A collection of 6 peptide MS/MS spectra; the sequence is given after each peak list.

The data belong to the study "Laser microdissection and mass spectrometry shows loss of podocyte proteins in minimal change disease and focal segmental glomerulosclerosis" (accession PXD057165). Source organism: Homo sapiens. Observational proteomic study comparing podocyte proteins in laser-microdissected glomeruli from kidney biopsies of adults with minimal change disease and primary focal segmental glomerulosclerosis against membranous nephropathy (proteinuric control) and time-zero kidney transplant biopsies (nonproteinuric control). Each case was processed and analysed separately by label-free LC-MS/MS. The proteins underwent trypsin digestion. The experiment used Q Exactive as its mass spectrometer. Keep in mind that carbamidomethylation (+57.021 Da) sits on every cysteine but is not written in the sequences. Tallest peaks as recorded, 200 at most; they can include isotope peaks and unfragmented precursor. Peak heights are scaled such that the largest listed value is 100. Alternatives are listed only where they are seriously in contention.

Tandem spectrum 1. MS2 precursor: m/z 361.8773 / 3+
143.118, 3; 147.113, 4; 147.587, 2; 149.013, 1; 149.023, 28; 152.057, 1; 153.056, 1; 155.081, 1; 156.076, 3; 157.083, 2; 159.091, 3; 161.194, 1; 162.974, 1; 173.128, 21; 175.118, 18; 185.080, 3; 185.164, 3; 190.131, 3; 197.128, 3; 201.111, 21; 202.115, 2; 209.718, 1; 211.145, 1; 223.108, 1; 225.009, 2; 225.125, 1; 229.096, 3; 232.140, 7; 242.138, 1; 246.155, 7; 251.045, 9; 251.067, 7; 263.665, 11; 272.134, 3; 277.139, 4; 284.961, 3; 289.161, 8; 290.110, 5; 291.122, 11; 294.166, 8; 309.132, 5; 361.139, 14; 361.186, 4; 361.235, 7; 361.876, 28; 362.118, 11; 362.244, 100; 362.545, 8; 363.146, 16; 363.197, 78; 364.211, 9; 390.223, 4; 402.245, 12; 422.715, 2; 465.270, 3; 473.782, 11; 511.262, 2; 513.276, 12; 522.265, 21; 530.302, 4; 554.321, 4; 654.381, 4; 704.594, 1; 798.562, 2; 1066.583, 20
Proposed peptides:
1. HRLFQLNR [near certain, 99%]
Elemental formula: C48H78N18O11 | Calculated mass: 1082.6097 Da | Precursor mass error: +0.3 ppm | Explained intensity: 20% | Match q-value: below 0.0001 | Taxon: Homo sapiens | Measured neutral mass: 1082.610 Da
Labelled peaks:
mz,ion
175.118,y1
289.161,y2
402.245,y3
530.302,y4
473.782,y7^2
294.166,b2
147.587,b2^2
554.321,b4
272.134,y2-NH3
513.276,y4-NH3
465.270,y7-NH3^2
277.139,b2-NH3
390.223,b3-NH3
361.876,prec^3

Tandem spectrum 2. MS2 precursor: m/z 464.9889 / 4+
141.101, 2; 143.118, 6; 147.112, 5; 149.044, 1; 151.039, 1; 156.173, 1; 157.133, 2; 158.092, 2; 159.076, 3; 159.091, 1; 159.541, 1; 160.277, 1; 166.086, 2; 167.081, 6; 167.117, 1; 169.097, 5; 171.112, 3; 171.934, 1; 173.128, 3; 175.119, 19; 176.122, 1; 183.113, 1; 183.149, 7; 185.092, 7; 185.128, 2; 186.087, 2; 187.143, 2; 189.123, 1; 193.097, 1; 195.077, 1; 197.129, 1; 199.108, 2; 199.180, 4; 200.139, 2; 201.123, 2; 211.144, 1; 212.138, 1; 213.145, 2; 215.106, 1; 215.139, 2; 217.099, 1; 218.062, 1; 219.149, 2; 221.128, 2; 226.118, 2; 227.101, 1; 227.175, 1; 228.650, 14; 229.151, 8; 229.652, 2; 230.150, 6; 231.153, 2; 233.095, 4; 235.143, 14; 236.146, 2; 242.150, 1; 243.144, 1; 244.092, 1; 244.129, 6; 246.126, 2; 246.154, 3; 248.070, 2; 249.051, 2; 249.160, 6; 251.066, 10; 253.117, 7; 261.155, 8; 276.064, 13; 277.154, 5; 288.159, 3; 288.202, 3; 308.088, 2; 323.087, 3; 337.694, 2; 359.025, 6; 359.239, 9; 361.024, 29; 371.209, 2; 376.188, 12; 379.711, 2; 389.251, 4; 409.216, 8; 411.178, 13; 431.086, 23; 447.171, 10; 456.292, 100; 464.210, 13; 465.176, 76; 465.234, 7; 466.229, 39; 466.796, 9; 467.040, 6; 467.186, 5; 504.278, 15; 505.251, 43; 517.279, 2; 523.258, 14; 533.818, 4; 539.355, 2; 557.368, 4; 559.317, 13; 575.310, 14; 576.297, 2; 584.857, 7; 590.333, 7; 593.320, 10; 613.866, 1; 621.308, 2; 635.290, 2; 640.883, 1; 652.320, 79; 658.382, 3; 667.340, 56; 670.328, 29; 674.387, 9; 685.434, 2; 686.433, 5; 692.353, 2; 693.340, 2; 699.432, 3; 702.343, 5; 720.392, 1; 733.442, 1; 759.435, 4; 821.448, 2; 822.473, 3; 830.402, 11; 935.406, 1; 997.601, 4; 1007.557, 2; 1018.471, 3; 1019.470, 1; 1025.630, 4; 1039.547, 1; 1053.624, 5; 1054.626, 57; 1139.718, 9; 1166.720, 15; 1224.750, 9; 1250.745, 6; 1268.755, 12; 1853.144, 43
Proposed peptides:
1. CLHPLANETFVAKDNK [very likely, 90%]
Elemental formula: C81H129N23O25S | Calculated mass: 1855.9251 Da | Precursor mass error: +0.8 ppm | Explained intensity: 10% | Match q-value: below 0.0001 | Taxon: Homo sapiens | Measured neutral mass: 1855.926 Da
Labelled peaks:
mz,ion
147.112,y1
261.155,y2
376.188,y3
504.278,y4
575.310,y5
288.159,y5^2
674.387,y6
337.694,y6^2
821.448,y7
411.178,b3
621.308,b5
692.353,b6
243.144,y2-H2O
244.129,y2-NH3
517.279,y9-H2O^2
1018.471,b9-H2O
246.126,a2
593.320,a5
1019.470,b9-H2O iso1

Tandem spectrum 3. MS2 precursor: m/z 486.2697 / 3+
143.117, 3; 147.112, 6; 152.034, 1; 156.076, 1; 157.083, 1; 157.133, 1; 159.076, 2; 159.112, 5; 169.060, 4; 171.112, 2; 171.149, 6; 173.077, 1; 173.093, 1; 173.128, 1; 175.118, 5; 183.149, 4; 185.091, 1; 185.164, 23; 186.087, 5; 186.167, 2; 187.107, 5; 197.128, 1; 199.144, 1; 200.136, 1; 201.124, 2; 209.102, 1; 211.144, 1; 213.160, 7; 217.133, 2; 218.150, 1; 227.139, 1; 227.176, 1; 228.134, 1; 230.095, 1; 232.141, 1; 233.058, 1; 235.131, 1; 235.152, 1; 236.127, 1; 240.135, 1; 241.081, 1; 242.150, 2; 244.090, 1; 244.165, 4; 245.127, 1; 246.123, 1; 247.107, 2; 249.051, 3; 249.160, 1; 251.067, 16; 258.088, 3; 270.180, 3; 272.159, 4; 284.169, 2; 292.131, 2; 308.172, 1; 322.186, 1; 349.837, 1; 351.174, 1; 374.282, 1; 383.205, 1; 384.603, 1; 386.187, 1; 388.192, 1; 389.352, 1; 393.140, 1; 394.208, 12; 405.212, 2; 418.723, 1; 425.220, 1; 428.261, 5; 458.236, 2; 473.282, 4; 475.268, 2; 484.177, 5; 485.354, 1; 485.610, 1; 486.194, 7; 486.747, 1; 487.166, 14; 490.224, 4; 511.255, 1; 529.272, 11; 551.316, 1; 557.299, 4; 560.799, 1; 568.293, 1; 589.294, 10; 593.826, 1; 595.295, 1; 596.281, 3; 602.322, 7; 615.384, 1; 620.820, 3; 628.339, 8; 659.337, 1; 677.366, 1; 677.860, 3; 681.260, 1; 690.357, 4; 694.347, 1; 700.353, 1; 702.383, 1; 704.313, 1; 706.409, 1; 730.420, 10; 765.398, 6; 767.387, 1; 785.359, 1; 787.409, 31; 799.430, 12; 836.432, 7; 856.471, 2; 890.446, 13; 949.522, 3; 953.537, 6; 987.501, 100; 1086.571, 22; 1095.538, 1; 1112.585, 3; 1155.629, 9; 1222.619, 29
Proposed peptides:
1. TGIVVPCKEGQLR [near certain, 99%]
Elemental formula: C62H109N19O19S | Calculated mass: 1455.7868 Da | Precursor mass error: +0.3 ppm | Explained intensity: 32% | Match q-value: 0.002 | Taxon: Homo sapiens | Measured neutral mass: 1455.787 Da
Labelled peaks:
mz,ion
175.118,y1
473.282,y4
602.322,y5
730.420,y6
890.446,y7
987.501,y8
1086.571,y9
159.076,b2
272.159,b3
244.165,a3
270.180,int GIV
386.187,int PCK

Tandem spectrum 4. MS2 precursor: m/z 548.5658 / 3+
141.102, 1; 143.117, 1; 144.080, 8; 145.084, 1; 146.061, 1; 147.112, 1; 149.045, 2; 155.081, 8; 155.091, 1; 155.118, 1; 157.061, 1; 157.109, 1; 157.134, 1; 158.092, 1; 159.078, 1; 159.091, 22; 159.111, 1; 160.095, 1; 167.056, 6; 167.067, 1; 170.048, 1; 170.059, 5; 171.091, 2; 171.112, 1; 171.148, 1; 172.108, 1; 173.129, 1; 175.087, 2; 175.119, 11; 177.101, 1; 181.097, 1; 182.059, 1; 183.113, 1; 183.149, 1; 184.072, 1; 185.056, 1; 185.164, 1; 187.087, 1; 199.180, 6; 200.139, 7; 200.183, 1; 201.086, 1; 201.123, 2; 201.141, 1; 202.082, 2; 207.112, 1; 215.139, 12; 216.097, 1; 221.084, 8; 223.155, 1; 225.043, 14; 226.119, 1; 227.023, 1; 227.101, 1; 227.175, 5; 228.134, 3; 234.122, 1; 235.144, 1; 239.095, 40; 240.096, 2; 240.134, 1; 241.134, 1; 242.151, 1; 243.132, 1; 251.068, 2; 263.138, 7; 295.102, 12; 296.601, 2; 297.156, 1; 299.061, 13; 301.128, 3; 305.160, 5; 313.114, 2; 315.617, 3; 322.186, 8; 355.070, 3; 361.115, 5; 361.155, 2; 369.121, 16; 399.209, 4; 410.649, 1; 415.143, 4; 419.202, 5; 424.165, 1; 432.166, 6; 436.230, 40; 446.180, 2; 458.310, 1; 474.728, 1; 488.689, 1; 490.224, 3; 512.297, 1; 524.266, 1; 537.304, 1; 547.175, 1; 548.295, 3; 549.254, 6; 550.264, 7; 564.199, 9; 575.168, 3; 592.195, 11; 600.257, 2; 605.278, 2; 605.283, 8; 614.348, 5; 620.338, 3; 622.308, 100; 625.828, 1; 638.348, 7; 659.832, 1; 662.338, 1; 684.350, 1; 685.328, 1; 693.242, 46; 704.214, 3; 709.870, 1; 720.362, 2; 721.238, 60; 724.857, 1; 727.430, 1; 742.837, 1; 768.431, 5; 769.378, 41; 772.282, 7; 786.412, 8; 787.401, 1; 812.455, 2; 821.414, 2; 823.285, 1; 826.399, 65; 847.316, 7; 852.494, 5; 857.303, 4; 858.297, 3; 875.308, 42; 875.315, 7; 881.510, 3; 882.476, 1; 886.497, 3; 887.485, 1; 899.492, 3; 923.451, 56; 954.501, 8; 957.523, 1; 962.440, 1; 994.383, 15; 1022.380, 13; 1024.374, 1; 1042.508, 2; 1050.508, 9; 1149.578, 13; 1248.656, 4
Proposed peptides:
1. CDRCEPGFWNFR [near certain, 99%]
Elemental formula: C71H98N22O20S2 | Calculated mass: 1642.6769 Da | Precursor mass error: -0.8 ppm | Explained intensity: 58% | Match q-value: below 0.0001 | Taxon: Homo sapiens | Measured neutral mass: 1642.676 Da
Labelled peaks:
mz,ion
175.119,y1
322.186,y2
436.230,y3
622.308,y4
769.378,y5
826.399,y6
923.451,y7
432.166,b3
592.195,b4
296.601,b4^2
721.238,b5
875.315,b7
1022.380,b8
157.109,y1-H2O
158.092,y1-NH3
305.160,y2-NH3
419.202,y3-NH3
605.283,y4-NH3
415.143,b3-NH3
575.168,b4-NH3
704.214,b5-NH3
857.303,b7-H2O
564.199,a4
693.242,a5
847.316,a7
994.383,a8
155.081,int PG
227.101,int EP
301.128,int WN
446.180,int RCE
159.091,immonium W
160.095,immonium W iso1

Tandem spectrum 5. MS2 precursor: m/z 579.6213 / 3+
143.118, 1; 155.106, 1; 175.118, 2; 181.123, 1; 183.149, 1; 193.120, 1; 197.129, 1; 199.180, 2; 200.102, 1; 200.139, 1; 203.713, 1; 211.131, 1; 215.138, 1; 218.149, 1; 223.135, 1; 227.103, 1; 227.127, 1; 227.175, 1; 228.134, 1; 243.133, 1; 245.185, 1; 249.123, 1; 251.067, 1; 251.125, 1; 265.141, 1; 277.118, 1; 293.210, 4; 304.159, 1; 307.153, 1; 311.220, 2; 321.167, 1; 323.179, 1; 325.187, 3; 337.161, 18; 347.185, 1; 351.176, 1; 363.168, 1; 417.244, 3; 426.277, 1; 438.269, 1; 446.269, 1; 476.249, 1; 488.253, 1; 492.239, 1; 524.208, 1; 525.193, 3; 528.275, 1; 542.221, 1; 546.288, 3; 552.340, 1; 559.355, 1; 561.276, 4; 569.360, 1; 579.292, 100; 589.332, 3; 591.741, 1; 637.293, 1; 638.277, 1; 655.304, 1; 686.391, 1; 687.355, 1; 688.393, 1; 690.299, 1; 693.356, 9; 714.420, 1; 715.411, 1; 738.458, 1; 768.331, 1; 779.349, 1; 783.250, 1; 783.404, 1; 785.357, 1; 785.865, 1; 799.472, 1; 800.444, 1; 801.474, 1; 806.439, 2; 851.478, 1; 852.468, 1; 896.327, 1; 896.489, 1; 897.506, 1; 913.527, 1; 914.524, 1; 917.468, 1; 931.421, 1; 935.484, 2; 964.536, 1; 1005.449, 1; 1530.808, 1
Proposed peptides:
1. QPSNDLFEIFEIER [near certain, 99%]
Elemental formula: C78H117N19O26 | Calculated mass: 1735.8417 Da | Precursor mass error: +0.2 ppm | Explained intensity: 15% | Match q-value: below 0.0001 | Taxon: Homo sapiens | Measured neutral mass: 1735.842 Da
Labelled peaks:
mz,ion
175.118,y1
304.159,y2
417.244,y3
546.288,y4
693.356,y5
347.185,y5^2
806.439,y6
935.484,y7
542.221,b5
655.304,b6
931.421,b8
528.275,y4-H2O
917.468,y7-H2O
524.208,b5-H2O
525.193,b5-NH3
637.293,b6-H2O
638.277,b6-NH3

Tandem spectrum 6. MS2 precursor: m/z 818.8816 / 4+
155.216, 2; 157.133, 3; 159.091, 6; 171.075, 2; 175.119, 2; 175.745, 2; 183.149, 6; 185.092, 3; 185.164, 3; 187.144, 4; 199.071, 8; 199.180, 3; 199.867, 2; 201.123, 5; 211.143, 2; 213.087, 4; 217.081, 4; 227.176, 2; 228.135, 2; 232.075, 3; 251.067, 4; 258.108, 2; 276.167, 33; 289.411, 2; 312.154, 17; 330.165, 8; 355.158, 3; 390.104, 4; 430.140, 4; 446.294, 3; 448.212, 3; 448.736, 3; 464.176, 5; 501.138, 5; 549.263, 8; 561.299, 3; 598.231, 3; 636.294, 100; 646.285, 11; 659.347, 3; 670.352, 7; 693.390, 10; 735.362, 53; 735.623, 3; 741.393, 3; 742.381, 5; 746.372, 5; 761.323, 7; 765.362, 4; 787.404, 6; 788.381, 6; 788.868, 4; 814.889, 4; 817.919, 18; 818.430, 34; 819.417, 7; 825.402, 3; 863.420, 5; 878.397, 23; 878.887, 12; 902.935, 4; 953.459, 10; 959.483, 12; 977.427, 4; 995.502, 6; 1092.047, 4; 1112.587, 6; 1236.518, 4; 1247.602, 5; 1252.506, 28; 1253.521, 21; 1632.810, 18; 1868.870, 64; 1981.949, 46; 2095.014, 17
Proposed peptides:
1. SSRPSMDSEGGSLLLDEDSEVFKM[Oxidation]LQENR [very likely, 90%]
Elemental formula: C134H218N38O53S2 | Calculated mass: 3271.4973 Da | Precursor mass error: +0.0 ppm | Explained intensity: 20% | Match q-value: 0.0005 | Taxon: Homo sapiens | Measured neutral mass: 3271.497 Da
Labelled peaks:
mz,ion
175.119,y1
659.347,y5
878.397,y14^2
1868.870,y15
1981.949,y16
761.323,b7
742.381,y6-CH4SO